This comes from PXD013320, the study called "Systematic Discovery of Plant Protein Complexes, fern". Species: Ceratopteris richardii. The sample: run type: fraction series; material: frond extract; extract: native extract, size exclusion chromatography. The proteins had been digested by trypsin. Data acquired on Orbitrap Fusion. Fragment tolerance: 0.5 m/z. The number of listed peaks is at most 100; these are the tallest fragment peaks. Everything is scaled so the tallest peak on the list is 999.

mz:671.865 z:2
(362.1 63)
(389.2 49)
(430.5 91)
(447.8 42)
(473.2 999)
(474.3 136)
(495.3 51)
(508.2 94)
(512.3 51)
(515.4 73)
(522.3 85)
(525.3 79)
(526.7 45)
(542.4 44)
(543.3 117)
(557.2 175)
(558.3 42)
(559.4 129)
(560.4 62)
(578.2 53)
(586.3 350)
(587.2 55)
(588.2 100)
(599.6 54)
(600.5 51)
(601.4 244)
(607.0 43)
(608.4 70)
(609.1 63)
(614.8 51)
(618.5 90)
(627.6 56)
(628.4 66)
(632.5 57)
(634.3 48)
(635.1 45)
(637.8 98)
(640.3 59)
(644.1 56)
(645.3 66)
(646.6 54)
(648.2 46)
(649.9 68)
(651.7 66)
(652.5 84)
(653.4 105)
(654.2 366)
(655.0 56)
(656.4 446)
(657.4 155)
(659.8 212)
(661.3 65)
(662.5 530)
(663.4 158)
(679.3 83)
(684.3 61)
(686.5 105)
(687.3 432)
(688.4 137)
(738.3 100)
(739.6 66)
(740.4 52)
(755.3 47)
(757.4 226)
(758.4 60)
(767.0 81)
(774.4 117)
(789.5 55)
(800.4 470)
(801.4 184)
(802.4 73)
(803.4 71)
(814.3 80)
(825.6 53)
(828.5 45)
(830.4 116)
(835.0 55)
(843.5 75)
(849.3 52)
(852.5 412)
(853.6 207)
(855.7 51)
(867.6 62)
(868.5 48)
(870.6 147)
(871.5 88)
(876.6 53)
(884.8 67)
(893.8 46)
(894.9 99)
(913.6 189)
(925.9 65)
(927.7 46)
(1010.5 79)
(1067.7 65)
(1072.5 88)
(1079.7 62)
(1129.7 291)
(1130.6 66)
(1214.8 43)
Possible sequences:
* NVDTLITIPNDK - almost certain, 99%
PTMs: none
Molecular formula: C58H99N15O21
Monoisotopic mass: 1341.7140 Da
From protein: Uncharacterized protein (KP509_04G069200, A0A8T2UWI5)
Position in protein: 276-287
Fragment annotation: 473.2 = y4, 662.5 = precursor-H2O 2+, 800.4 = y7, 656.4 = b6, 687.3 = y6, 852.5 = b8-H2O, 586.3 = y5, 1129.7 = y10, 757.4 = b7, 853.6 = b8-H2O isotope, 913.6 = y8, 801.4 = y7 isotope, 657.4 = b6 isotope, 870.6 = b8, 688.4 = y6 isotope, 474.3 = y4 isotope, 543.3 = b5, 871.5 = b8 isotope, 525.3 = b5-H2O, 1130.6 = y10 isotope, 758.4 = b7 isotope, 587.2 = y5 isotope